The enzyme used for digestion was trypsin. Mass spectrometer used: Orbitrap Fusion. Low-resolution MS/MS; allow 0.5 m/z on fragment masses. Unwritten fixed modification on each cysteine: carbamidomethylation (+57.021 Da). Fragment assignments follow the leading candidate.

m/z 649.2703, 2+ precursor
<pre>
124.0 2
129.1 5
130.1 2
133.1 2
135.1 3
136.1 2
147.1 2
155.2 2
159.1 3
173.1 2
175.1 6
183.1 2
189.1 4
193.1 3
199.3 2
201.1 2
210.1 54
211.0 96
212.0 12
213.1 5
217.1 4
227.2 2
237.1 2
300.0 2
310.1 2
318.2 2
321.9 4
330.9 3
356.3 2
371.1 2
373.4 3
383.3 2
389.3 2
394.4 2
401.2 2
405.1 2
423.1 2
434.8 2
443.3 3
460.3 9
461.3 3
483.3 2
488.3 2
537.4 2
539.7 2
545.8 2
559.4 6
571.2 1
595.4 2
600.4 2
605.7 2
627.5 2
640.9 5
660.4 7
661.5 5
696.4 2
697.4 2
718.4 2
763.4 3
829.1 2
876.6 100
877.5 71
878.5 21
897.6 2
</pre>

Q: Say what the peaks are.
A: y(1) +R = 175.1 | b(3) +EDK = 373.4 | b(5) +AD = 559.4 | b(6) +T = 660.4 | b(8) +DT = 876.6 | y(2)-17 = 318.2 | b(2)-18 = 227.2 | a(2) = 217.1 | b(8) 13C = 877.5

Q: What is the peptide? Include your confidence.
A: EDKADTDTSCR [fairly confident]

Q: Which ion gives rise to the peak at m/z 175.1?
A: What appears at m/z 175.1 is y(1), namely the last residue (R), charge 1+.